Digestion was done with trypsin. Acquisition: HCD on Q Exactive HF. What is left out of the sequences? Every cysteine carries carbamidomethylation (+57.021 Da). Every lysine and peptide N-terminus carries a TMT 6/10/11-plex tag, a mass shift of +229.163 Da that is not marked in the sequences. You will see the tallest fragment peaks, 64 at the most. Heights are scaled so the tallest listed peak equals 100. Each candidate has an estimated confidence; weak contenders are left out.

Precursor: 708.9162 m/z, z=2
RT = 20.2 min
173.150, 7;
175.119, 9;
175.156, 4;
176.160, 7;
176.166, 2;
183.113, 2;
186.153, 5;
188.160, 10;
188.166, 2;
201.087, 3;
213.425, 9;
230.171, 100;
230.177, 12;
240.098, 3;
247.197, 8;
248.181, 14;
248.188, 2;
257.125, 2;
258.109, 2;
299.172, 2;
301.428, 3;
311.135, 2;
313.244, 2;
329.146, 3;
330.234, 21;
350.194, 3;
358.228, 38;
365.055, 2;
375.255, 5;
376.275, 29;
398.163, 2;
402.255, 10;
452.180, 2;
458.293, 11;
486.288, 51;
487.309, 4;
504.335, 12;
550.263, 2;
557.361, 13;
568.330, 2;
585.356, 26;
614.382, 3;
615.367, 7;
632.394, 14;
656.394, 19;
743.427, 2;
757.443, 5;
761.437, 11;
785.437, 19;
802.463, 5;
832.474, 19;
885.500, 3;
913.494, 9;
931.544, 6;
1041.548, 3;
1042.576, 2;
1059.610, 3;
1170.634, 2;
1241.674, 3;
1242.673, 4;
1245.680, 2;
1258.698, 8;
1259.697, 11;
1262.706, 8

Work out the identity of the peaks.
376.275 is y1; 504.335 is y2; 632.394 is y3; 761.437 is y4; 832.474 is y5; 931.544 is y6; 1059.610 is y7; 358.228 is b1; 486.288 is b2; 585.356 is b3; 656.394 is b4; 785.437 is b5; 913.494 is b6; 1041.548 is b7; 487.309 is y2-NH3; 614.382 is y3-H2O; 615.367 is y3-NH3; 743.427 is y4-H2O; 1042.576 is y7-NH3; 568.330 is b3-NH3; 330.234 is a1; 458.293 is a2; 557.361 is a3; 757.443 is a5; 885.500 is a6; 201.087 is int(AE); 240.098 is int(EQ-H2O); 257.125 is int(QQ); 258.109 is int(EQ); 299.172 is int(QVA); 311.135 is int(AEQ-H2O); 329.146 is int(AEQ); 230.171 is intact tag

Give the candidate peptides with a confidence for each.
QQVAEQQK
Match probability: 0.99
Other candidates: none

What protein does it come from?
DENN domain-containing protein 4B (Dennd4b, Q3U1Y4), residues 909 to 916.

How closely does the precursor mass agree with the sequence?
m/z (calc) = 708.9142; error = +2.8 ppm.

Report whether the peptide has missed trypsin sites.
Missed cleavages: none.

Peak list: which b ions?
b1, b2, b3, b4, b5, b6 and b7.